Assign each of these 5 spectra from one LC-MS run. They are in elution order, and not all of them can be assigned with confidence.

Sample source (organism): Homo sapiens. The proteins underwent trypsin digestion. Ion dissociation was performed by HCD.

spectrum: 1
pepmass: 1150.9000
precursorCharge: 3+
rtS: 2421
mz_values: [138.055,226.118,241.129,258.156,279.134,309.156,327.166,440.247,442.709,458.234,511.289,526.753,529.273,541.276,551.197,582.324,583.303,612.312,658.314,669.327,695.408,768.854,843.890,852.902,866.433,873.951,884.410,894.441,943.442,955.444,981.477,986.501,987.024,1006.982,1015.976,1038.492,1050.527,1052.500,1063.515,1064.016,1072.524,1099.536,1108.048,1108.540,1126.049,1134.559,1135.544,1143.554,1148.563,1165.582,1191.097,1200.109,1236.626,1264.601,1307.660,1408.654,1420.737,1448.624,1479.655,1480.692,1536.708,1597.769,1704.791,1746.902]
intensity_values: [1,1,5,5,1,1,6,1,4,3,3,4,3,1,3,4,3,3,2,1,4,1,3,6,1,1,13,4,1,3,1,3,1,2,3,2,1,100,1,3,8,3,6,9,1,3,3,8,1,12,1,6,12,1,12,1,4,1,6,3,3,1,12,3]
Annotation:
458.234 y4
529.273 y5 +A
658.314 y6 +E
884.410 y8 +PE
442.709 y8++
955.444 y9 +A
1052.500 y10 +P
526.753 y10++
1165.582 y11 +L
583.303 y11++
1236.626 y12 +A
1307.660 y13 +A
1420.737 y14 +L
1746.902 y17 +PTQ
873.951 y17++
986.501 y20++ +GPA
1050.527 y22++ +GA
258.156 b2 +TR
541.276 b5 +PGE
612.312 b6 +A
669.327 b7 +G
894.441 b10 +PGA
981.477 b11 +S
1038.492 b12 +G
1135.544 b13 +P
1264.601 b14 +E
1408.654 b16 +SG
1479.655 b17 +A
1536.708 b18 +G
768.854 b18++
1704.791 b20 +PA
852.902 b20++
1015.976 b23++ +PTQ
1072.524 b24++ +L
1108.048 b25++ +A
1143.554 b26++ +A
1200.109 b27++ +L
1148.563 y11-NH3
241.129 b2-NH3
843.890 b20-H2O++
943.442 b22-NH3++
1006.982 b23-H2O++
1063.515 b24-H2O++
1064.016 b24-NH3++
1099.536 b25-NH3++
1134.559 b26-H2O++
1191.097 b27-H2O++
226.118 AGP internal
309.156 PTQ-H2O internal
327.166 PTQ internal
440.247 PTQL internal
511.289 PTQLA internal
582.324 PTQLAA internal
1108.540 b25++ M+1
Candidate sequences:
  TRPGEAGPGASGPESGAGPAPTQLAALPAPEEAGPER, 99%
Elemental formula: C146H232N44O53
Protein match: von Willebrand factor A domain-containing protein 1 (VWA1, Q6PCB0)
Residues the ladder does not order: T1-R2, P3-E5, P8-A10, P19-A20, P21-Q23, P30-E31, G34-R37

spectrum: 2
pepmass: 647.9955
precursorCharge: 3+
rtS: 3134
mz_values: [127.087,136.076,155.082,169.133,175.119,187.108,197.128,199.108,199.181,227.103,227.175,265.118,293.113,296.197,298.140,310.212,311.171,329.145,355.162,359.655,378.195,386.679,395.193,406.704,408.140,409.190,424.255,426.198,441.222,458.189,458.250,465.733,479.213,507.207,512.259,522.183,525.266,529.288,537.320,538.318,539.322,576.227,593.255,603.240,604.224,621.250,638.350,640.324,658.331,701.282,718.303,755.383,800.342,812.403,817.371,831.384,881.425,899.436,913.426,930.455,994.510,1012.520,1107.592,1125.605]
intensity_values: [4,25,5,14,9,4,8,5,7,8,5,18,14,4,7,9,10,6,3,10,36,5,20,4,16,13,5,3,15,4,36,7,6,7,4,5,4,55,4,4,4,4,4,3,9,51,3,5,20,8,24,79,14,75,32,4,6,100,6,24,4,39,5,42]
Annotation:
175.119 y1 +R
458.250 y3 +PW
529.288 y4 +A
658.331 y5 +E
755.383 y6 +P
378.195 y6++
812.403 y7 +G
406.704 y7++
899.436 y8 +S
1012.520 y9 +L
1125.605 y10 +L
293.113 b2 +YE
408.140 b3 +D
507.207 b4 +V
621.250 b5 +N
718.303 b6 +P
817.371 b7 +V
930.455 b8 +L
441.222 y3-NH3
512.259 y4-NH3
640.324 y5-H2O
881.425 y8-H2O
994.510 y9-H2O
1107.592 y10-H2O
603.240 b5-H2O
604.224 b5-NH3
701.282 b6-NH3
800.342 b7-NH3
913.426 b8-NH3
265.118 a2
479.213 a4
593.255 a5
127.087 GP-CO internal
155.082 GP internal
169.133 PV-CO internal
197.128 PV internal
199.108 PE-CO internal
199.181 LL-CO internal
227.103 PE internal
227.175 LL internal
298.140 PEA internal
310.212 PVL internal
311.171 VNP internal
329.145 DVN internal
355.162 GPEA internal
395.193 PEAP internal
424.255 NPVL internal
426.198 DVNP internal
458.189 EDVN internal
136.076 imm(Y)
Candidate sequences:
  YEDVNPVLLSGPEAPWR, 99%
Elemental formula: C89H132N22O27
Protein match: Multiple inositol polyphosphate phosphatase 1 (MINPP1, Q9UNW1)
Residues the ladder does not order: Y1-E2, P15-W16

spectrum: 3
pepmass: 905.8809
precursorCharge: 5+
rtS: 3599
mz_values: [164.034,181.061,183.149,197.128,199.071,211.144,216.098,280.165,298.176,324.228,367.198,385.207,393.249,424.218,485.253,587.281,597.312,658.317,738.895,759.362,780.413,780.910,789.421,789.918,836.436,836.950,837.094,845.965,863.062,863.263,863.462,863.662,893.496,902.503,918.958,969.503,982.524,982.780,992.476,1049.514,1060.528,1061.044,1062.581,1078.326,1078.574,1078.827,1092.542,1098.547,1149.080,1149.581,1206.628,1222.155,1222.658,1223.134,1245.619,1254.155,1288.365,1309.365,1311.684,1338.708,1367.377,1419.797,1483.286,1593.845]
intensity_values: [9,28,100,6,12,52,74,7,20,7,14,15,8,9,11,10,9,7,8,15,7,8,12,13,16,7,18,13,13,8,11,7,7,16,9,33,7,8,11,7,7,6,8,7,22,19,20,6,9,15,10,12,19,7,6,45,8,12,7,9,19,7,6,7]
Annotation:
424.218 y3 +NYK
587.281 y4 +Y
658.317 y5 +A
759.362 y6 +T
969.503 y8 +PL
485.253 y8++
1098.547 y9 +E
918.958 y15++
992.476 y16++ +M[+15.9949]
1092.542 y18++ +SL
1149.080 y19++ +L
1254.155 y21++ +PL
836.436 y21+++
1309.365 y34+++
1367.377 y36+++ +SS
216.098 b2 +SQ
1222.155 y21-CH4SO++
1245.619 y21-NH3++
199.071 b2-NH3
280.165 PIS-H2O internal
298.176 PIS internal
324.228 LLP internal
385.207 PISS internal
1149.581 y19++ M+1
1222.658 y21-CH4SO++ M+1
Candidate sequences:
  SQPISSPVILQFGHAETLLPLLSLM[+15.9949]GYFKDKEPLTAYNYK, 90%
Elemental formula: C211H326N48O60S
Protein match: Multiple inositol polyphosphate phosphatase 1 (MINPP1, Q9UNW1)
Residues the ladder does not order: S1-Q2, P3-I4, P7-L19, P20-L21, S23-L24, G26-K31, P33-L34, N38-K40

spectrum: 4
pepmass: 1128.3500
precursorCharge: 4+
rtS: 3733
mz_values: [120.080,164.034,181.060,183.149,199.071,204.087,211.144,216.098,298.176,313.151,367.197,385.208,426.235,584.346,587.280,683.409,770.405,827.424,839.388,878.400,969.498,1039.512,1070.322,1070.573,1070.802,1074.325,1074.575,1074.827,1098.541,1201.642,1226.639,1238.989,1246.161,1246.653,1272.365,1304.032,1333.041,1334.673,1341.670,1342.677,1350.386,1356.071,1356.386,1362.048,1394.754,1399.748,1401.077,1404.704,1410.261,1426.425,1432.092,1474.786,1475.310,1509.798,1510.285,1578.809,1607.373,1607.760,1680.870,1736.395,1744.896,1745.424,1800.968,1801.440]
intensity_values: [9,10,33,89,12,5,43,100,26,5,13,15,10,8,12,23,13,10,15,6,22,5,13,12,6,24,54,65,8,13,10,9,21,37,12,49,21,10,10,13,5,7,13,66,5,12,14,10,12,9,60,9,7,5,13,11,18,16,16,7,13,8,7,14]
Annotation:
587.280 y4
969.498 y8
1098.541 y9 +E
1226.639 y10 +K
1341.670 y11 +D
1246.161 y21++
1509.798 y26++
1744.896 y30++
1801.440 y31++ +L
1238.989 y32+++ +I
1074.575 y38++++
216.098 b2 +SQ
313.151 b3 +P
426.235 b4 +I
1401.077 b38+++
1736.395 y30-NH3++
199.071 b2-NH3
298.176 PIS internal
385.208 PISS internal
120.080 imm(F)
1074.827 y38++++ M+1
1246.653 y21++ M+1
1342.677 y11 M+1
Candidate sequences:
  SQPISSPVILQ[+0.9840]FGHAETLLPLLSLMGYFKDKEPLTAYNYK, 60%
  SQPISSPVILQFGHAETLLPLLSLMGYFKDKEPLTAYNYK via the M+1 peak, 25%
Protein match: Multiple inositol polyphosphate phosphatase 1 (MINPP1, Q9UNW1)

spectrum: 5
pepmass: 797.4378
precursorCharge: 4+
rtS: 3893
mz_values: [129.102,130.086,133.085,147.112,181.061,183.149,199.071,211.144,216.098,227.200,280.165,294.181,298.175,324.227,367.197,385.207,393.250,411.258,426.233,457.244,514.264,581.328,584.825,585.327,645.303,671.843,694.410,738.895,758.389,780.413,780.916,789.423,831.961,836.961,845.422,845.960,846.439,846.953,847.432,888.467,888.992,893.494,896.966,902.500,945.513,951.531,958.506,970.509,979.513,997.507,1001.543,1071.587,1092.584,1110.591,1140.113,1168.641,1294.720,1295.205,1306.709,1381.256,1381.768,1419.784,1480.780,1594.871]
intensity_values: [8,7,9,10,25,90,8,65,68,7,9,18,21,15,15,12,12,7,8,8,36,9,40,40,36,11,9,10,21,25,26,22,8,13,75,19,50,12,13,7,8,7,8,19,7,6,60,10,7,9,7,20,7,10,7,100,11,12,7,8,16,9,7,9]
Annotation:
147.112 y1 +K
294.181 y2 +F
457.244 y3 +Y
514.264 y4 +G
645.303 y5 +M
758.389 y6 +L
845.422 y7 +S
958.506 y8 +L
1071.587 y9 +L
1168.641 y10 +P
584.825 y10++
945.513 y17++
1381.256 y25++
216.098 b2 +SQ
426.233 b4 +PI
846.439 b16++
896.966 b17++ +T
129.102 y1-H2O
130.086 y1-NH3
199.071 b2-NH3
183.149 PI-CO internal
211.144 PI internal
280.165 PIS-H2O internal
298.175 PIS internal
324.227 LLP internal
385.207 PISS internal
411.258 PLLS internal
581.328 PISSPV internal
585.327 y10++ M+1
1381.768 y25++ M+1
Candidate sequences:
  SQPISSPVILQFGHAETLLPLLSLMGYFK, 99%
Elemental formula: C150H236N34O40S
Protein match: Multiple inositol polyphosphate phosphatase 1 (MINPP1, Q9UNW1)
Residues the ladder does not order: S1-Q2, P3-I4, S5-F12, G13-E16